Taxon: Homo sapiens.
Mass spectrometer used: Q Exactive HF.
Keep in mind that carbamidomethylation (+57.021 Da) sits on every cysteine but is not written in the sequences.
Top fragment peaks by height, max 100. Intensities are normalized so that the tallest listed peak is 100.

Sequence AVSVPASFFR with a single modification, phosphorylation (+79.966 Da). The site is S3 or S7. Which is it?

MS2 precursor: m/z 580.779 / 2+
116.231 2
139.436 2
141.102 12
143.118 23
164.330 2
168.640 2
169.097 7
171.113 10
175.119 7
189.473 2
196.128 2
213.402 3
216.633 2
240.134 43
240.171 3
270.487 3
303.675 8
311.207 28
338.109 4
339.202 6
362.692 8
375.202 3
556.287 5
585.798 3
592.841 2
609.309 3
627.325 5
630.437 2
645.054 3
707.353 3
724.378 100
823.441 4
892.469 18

site: S3 | peptide: AVS[Phospho]VPASFFR. Localization to S3 is in line with y6++ at 362.692, y5 at 627.325 and y6 at 724.378; localization to S7 is not.

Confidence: very high
Annotation: 141.102: int PA-CO, 143.118: a2, 169.097: int PA, 171.113: b2, 175.119: y1, 240.134: b3-H3PO4, 338.109: b3, 339.202: b4-H3PO4, 362.692: y6++, 556.287: y4, 609.309: y5-H2O, 627.325: y5, 707.353: y6-NH3, 724.378: y6, 823.441: y7, 892.469: y8-H3PO4